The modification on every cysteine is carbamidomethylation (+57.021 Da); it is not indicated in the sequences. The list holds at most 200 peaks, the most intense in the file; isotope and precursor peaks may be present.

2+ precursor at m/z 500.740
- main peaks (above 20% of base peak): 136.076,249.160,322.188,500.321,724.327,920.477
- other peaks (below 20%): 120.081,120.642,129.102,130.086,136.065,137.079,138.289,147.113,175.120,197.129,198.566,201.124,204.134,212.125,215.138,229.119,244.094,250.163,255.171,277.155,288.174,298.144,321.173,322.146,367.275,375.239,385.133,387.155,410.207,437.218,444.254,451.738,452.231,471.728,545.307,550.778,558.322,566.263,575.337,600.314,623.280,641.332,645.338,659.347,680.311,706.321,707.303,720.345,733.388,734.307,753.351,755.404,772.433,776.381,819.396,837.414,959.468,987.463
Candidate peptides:
- YLTGEDFR - 99%
Modified residues: none | Molecular formula: C45H65N11O15 | Theoretical neutral mass: 999.4662 Da | Matched intensity: 46% | Cleavages seen: 7 of 7 | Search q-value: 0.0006 | Protein match: Serine/threonine-protein kinase RIO2 (LOC113503504, A0A7E5WMF0) | Taxon: Trichoplusia ni | Neutral mass: 999.465 Da
Peak identities: y1 (175.12), y2 (322.19), y3 (437.22), y4 (566.26), y5 (623.28), y6 (724.33), y7 (837.41), b2 (277.16), y6-18 (706.32), y6-17 (707.30), y7-18 (819.40), y7-18^2 (410.21), a2 (249.16), int LT-18 (197.13), int LT (215.14), Imm-F (120.08), Imm-Y (136.08), Imm-Y+i (137.08), a2+i (250.16)

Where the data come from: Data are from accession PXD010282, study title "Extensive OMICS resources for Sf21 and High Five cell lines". Species in the dataset: Spodoptera frugiperda and Trichoplusia ni. Protease used: trypsin. Fragment peaks have been charge-reduced to 1+ wherever their charge could be determined.